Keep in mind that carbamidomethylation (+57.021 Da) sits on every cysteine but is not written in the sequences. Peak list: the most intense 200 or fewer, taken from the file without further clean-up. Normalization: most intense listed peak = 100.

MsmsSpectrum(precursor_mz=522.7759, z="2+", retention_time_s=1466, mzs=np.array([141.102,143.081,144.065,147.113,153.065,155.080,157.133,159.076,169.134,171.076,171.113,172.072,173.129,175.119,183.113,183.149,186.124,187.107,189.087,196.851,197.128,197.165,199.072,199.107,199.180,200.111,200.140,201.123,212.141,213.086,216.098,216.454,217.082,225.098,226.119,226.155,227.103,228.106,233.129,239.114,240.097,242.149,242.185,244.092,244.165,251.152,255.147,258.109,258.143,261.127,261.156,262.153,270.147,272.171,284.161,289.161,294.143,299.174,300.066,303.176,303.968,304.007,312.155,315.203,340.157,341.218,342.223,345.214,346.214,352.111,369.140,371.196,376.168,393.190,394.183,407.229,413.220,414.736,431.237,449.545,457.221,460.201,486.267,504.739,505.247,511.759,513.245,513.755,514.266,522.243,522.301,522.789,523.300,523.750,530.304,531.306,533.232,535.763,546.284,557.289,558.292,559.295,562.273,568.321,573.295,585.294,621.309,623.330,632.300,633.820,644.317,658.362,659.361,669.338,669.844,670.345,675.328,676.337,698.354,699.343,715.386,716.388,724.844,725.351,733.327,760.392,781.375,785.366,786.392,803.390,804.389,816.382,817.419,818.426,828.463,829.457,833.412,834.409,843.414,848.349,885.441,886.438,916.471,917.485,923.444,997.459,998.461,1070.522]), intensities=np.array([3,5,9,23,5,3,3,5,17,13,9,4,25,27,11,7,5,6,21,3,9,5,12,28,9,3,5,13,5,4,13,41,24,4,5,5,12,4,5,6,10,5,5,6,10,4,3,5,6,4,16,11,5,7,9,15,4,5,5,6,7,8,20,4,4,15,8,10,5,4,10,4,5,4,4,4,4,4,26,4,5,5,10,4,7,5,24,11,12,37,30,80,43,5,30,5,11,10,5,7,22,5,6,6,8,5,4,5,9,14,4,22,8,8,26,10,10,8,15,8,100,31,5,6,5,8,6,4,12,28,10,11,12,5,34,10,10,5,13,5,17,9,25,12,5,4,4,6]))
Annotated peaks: 175.12: y1 | 303.18: y2 | 431.24: y3 | 530.30: y4 | 658.36: y5 | 715.39: y6 | 828.46: y7 | 414.74: y7++ | 217.08: b2 | 698.35: y6-NH3 | 199.07: b2-H2O | 312.16: b3-H2O | 725.35: b7-NH3 | 189.09: a2 | 514.27: prec-NH3++ | 299.17: int(LGQ) | 531.31: y4 13C | 659.36: y5 13C | 716.39: y6 13C
Peptide: DTLGQVQQR - 99%
PTMs: none
Molecular formula: C42H73N15O16
Calculated mass: 1043.5360 Da
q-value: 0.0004
Protein's organism: Bos taurus
Neutral mass: 1043.537 Da
Residues the ladder does not order: D1-T2

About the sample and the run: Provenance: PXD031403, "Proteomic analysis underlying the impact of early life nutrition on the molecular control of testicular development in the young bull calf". Sample source (organism): Bos taurus. Holstein bull calves were fed a high or moderate plane of nutrition for the first 12 weeks of life. Testes parenchyma proteomes were compared to see how early life nutrition affects testicular development. Recorded for this sample: material: testes parenchyma. Protease for the digest: trypsin. Spectra were acquired by HCD fragmentation; the instrument was Q Exactive.